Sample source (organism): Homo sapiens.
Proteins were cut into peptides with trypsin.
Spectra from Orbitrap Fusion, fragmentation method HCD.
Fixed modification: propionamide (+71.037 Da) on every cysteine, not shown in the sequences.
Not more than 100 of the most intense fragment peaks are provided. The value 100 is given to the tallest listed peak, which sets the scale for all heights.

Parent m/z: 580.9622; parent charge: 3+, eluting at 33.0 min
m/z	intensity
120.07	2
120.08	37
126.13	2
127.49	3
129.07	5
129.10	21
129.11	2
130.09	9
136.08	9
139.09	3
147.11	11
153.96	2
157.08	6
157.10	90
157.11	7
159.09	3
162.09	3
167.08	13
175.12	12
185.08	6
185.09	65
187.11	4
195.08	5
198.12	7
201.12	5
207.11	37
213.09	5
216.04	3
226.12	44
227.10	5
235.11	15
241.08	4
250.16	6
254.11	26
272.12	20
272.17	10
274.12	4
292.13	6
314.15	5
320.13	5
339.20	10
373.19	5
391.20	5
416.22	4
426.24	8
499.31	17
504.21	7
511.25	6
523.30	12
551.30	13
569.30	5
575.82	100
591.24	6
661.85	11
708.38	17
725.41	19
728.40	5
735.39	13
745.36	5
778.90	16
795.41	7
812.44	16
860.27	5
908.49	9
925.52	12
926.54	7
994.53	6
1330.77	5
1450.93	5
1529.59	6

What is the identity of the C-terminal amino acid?
Arginine, symbol R.

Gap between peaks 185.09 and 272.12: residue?
Difference 87.03, in line with serine (S) (residue mass 87.03).

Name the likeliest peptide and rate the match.
SPSFGDPQLSPEARPR
Probability correct: 0.99
Also possible: none found

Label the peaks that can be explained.
y10++ = 575.82, a2+ = 157.10, b2+ = 185.09, int PQ = 226.12, int SF-CO = 207.11, imm(F) = 120.08, b3-H2O+ = 254.11, b3+ = 272.12, y6+ = 725.41, y4+ = 499.31, y6-NH3+ = 708.38, y7+ = 812.44, y14++ = 778.90, int SF = 235.11, y13++ = 735.39, int PEARP = 551.30, b2-H2O+ = 167.08, y1+ = 175.12, y8+ = 925.52, y12++ = 661.85, int PQL = 339.20, y2+ = 272.17, y8-NH3+ = 908.49, int PQLS = 426.24, int PSFGD = 504.21, y7-NH3+ = 795.41, int PQ-CO = 198.12, y1-H2O+ = 157.11, b6+ = 591.24, y4++ = 250.16, int SFG = 292.13, int FGD = 320.13, int LS = 201.12, int DP = 213.09, int PE = 227.10, int SFG-H2O = 274.12

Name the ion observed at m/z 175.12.
Peak m/z 175.12 -> y1+: the last residue (R), charge 1+.

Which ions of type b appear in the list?
b2, b3 and b6.